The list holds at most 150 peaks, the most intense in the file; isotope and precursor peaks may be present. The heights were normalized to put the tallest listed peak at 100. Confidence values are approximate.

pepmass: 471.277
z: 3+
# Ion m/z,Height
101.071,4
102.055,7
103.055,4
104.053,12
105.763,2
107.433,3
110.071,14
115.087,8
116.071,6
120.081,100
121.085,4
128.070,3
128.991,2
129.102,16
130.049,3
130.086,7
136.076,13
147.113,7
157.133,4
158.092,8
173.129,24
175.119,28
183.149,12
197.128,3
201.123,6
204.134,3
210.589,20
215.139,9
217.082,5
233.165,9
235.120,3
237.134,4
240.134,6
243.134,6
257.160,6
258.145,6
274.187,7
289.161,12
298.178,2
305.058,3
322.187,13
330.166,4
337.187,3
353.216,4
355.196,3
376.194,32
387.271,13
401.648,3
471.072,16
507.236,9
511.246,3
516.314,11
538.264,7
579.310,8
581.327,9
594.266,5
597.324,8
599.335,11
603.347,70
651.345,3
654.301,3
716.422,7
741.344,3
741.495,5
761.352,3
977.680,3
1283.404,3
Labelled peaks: 175.12 -> y1, 274.19 -> y2, 387.27 -> y3, 516.31 -> y4, 603.35 -> y5, 716.42 -> y6, 258.15 -> b2, 599.34 -> b5, 158.09 -> y1-NH3, 257.16 -> y2-NH3, 240.13 -> b2-H2O, 353.22 -> b3-H2O, 581.33 -> b5-H2O, 102.06 -> a1, 298.18 -> internal PIS, 330.17 -> internal ISE
Candidate peptides:
1) EKIEVPISEIVR (very strong, 99%)
Mods: none
Elemental formula: C63H110N16O20
Monoisotopic mass: 1410.8082 Da
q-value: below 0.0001
Species: Bacillus subtilis
Residues the ladder does not order: E1-K2, I3-V5

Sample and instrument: Sample organism: Bacillus subtilis subsp. subtilis str. 168. The sample: strain: 168. Enzyme: trypsin. Measured on Q Exactive.